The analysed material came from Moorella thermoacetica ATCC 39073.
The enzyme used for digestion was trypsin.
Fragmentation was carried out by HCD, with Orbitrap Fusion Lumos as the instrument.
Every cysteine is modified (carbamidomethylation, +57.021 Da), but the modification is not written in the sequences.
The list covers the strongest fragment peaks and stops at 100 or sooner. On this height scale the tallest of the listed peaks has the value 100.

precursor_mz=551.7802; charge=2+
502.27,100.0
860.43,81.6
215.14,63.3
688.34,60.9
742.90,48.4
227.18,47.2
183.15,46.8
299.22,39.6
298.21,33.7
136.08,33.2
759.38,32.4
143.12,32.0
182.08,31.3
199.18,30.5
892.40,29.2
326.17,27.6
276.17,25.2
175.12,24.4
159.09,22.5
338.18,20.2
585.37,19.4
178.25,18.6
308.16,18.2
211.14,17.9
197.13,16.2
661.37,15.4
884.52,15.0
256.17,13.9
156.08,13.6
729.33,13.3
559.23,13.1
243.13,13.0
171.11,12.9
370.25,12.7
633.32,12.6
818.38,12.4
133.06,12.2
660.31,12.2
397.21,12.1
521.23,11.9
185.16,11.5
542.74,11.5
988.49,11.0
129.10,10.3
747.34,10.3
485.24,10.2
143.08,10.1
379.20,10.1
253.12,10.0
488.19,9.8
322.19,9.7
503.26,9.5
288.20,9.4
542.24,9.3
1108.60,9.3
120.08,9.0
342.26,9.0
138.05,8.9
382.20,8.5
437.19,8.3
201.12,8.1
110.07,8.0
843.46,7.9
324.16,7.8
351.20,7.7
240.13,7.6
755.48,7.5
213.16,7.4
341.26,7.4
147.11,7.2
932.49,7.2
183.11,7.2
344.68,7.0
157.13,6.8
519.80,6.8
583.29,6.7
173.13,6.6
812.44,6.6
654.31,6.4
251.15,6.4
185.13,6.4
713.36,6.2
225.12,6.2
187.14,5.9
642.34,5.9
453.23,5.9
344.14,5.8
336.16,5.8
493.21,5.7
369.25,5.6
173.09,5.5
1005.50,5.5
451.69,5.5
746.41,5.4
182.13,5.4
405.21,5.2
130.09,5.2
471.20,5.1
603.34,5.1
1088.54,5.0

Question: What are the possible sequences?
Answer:
  EITAWPETR | firm, 99%

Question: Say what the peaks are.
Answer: 159.09 imm. W, 175.12 y1, 215.14 a2, 225.12 b2-H2O, 243.13 b2, 276.17 y2, 326.17 b3-H2O, 336.16 y5-NH3²⁺, 344.68 y5²⁺, 397.21 b4-H2O, 405.21 y3, 485.24 y4-NH3, 583.29 b5-H2O, 688.34 y5, 759.38 y6, 860.43 y7
Probably co-isolated: GLYGRPPAPISEEIR (3+), giving 171.11 b2, 288.20 y2, 633.32 y5, 746.41 y6, 812.44 b8, 843.46 y7, 1108.60 y10